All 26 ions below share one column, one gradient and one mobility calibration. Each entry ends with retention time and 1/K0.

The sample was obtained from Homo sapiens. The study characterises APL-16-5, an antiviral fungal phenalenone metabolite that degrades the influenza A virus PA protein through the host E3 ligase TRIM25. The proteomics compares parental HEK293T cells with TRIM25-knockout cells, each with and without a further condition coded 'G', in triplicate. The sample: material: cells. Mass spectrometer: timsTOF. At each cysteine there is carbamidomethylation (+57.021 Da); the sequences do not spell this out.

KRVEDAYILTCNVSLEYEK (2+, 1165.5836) RT 44.7 min; 1/K0 = 1.262
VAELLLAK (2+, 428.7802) RT 38.9 min; 1/K0 = 0.787
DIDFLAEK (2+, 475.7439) RT 35.8 min; 1/K0 = 0.825
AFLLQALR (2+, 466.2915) RT 59.2 min; 1/K0 = 0.844
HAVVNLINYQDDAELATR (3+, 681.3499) RT 48.9 min; 1/K0 = 0.897
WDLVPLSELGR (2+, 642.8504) RT 76.3 min; 1/K0 = 0.937
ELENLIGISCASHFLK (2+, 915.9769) RT 67.6 min; 1/K0 = 1.250
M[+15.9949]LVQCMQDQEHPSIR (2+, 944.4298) RT 24.8 min; 1/K0 = 1.142
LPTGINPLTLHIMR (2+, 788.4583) RT 63.8 min; 1/K0 = 1.077
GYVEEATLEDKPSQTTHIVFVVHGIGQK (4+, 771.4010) RT 49.1 min; 1/K0 = 1.019
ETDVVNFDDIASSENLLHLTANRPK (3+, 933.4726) RT 68.8 min; 1/K0 = 1.123
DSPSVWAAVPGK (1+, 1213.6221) RT 43.6 min; 1/K0 = 1.291
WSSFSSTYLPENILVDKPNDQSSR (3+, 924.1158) RT 66.3 min; 1/K0 = 1.019
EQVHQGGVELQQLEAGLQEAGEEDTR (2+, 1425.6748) RT 59.2 min; 1/K0 = 1.349
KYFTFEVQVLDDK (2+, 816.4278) RT 57.8 min; 1/K0 = 1.104
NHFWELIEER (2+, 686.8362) RT 54.1 min; 1/K0 = 0.995
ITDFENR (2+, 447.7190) RT 14.0 min; 1/K0 = 0.792
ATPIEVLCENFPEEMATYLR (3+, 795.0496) RT 87.1 min; 1/K0 = 0.952
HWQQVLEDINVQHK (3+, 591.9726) RT 41.4 min; 1/K0 = 0.867
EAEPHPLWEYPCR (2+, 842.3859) RT 40.4 min; 1/K0 = 1.062
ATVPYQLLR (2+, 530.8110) RT 46.2 min; 1/K0 = 0.875
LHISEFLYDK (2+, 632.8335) RT 46.8 min; 1/K0 = 0.957
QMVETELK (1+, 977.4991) RT 19.4 min; 1/K0 = 1.101
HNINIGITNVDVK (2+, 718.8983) RT 39.2 min; 1/K0 = 1.014
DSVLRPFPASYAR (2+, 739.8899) RT 41.7 min; 1/K0 = 1.023
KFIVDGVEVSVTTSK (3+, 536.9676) RT 46.1 min; 1/K0 = 0.847